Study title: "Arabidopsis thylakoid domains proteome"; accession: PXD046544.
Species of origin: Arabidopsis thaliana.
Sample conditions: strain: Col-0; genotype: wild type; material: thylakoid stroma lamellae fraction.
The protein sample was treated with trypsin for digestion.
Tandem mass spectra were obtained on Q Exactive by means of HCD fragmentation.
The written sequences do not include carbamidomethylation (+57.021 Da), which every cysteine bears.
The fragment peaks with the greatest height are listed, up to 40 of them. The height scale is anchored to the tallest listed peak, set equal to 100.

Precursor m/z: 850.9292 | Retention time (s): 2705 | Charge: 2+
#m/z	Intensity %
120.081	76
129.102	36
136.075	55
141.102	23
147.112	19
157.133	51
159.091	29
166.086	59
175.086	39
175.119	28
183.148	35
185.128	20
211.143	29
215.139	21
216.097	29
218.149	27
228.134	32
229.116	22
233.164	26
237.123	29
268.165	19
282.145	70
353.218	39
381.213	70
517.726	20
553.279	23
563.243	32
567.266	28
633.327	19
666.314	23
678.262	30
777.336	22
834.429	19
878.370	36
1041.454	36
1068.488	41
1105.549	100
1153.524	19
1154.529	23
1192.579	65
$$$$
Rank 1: no reliable match
Precursor neutral mass: 1699.844 Da